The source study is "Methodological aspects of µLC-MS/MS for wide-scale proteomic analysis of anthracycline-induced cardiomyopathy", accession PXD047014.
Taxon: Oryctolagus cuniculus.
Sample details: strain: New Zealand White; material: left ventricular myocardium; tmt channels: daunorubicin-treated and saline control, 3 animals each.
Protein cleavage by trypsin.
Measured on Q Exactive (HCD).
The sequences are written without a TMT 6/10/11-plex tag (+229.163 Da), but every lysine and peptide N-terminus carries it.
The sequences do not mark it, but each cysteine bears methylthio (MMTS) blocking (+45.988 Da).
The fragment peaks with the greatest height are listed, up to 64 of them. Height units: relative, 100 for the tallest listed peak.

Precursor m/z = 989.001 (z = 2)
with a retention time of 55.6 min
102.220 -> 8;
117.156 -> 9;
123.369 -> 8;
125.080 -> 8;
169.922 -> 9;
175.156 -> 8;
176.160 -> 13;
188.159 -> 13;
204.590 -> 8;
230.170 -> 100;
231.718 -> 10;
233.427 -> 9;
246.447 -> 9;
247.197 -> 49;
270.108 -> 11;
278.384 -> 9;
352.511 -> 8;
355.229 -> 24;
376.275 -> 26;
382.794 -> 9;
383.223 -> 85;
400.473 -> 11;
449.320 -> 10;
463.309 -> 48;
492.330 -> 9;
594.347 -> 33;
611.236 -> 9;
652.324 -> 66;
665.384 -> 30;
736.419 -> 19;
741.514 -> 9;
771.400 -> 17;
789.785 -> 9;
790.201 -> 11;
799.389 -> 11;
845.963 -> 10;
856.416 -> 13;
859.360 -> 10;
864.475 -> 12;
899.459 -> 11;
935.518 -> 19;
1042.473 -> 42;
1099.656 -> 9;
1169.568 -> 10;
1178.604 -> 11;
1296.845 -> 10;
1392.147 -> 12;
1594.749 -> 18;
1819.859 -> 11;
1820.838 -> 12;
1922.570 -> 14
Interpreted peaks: 376.275: y1, 463.309: y2, 594.347: y3, 665.384: y4, 736.419: y5, 864.475: y6, 935.518: y7, 1178.604: y10, 1594.749: y14, 383.223: b1, 652.324: b4, 799.389: b5, 856.416: b6, 1042.473: b8, 355.229: a1, 771.400: a5, 270.108: internal PGD, 230.170: whole tag
Candidates: {"H(ox)PGDFGADAQAAMSK": 0.90}
Theoretical neutral mass: 1975.9828 Da
Share of listed intensity explained: 62%
Cleavages seen: 11 of 14
Residues whose order the peaks leave open: P2-D4, A7-D8